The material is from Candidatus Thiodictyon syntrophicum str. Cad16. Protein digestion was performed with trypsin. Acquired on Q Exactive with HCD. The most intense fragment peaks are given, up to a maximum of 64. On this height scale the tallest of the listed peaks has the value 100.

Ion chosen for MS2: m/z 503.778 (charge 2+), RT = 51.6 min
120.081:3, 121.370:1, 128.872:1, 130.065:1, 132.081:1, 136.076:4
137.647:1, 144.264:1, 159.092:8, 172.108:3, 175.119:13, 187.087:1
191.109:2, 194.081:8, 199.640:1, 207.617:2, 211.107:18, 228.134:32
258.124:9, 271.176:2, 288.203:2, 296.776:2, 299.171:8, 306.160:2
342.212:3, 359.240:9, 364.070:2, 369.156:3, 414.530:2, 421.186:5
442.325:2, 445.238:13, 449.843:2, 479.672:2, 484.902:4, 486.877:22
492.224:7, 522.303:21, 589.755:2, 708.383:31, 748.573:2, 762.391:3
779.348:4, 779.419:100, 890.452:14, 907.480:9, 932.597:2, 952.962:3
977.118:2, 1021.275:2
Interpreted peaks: 175.12: y1, 288.20: y2, 359.24: y3, 522.30: y4, 708.38: y5, 779.42: y6, 907.48: y7, 228.13: b2, 299.17: b3, 342.21: y3-NH3, 762.39: y6-NH3, 890.45: y7-NH3, 211.11: b2-NH3, 271.18: a3, 258.12: int. AW, 421.19: int. AWY, 492.22: int. AWYA, 136.08: Y immonium, 159.09: W immonium
Peptide: VQAWYAIR (confidence 0.99)
Mods: none | Elemental formula: C48H71N13O11 | Calculated mass: 1005.5396 Da | Matched intensity: 75% | Bond coverage: 7 of 7 | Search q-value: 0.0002 | Protein: Photosynthetic reaction center cytochrome c subunit (THSYN_31135, A0A2K8UIL7) | Residues: 279-286 | Taxon: Candidatus Thiodictyon | Observed mass: 1005.541 Da | Order taken from the database: none